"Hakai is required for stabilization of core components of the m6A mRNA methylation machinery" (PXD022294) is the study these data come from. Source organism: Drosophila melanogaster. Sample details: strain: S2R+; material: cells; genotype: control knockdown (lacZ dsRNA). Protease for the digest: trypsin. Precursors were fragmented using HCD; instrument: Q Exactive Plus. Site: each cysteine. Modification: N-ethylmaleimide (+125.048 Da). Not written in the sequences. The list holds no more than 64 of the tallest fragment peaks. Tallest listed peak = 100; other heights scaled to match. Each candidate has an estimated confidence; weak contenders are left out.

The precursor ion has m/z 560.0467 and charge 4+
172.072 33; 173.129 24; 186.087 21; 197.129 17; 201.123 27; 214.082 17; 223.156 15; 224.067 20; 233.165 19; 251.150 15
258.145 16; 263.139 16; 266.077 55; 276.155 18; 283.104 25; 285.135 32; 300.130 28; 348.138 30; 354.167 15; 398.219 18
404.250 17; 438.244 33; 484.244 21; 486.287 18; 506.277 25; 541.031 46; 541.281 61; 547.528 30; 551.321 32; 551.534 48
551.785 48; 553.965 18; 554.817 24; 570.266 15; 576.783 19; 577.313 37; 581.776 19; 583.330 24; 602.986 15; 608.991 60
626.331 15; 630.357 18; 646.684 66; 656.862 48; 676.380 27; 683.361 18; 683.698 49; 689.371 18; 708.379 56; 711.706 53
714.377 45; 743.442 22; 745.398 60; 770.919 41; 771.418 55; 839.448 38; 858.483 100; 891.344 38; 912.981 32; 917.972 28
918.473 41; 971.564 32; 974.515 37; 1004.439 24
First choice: NGQLFHIDFGHILGHFKEK
Match probability: 99%
Theoretical neutral mass: 2236.1542 Da
Explained intensity: 50%
Cleavages seen: 16 of 18
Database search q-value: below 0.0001
Taxon: Drosophila melanogaster
Fragment assignments: 172.072 [b2] | 186.087 [int. GQ] | 223.156 [int. HI-CO] | 251.150 [int. HI] | 258.145 [y2-H2O] | 276.155 [y2] | 283.104 [b3-NH3] | 285.135 [int. FH] | 300.130 [b3] | 398.219 [int. LFH] | 404.250 [y3] | 438.244 [y11^3] | 486.287 [y8^2] | 551.321 [y4] | 554.817 [y9^2] | 583.330 [y10^2] | 608.991 [y15^3] | 646.684 [y16^3] | 656.862 [y11^2] | 689.371 [y17^3] | 708.379 [y18^3] | 714.377 [y12^2] | 745.398 [y6] | 770.919 [y13^2] | 771.418 [y13^2 isotope] | 839.448 [y14^2] | 858.483 [y7] | 912.981 [y15^2] | 971.564 [y8]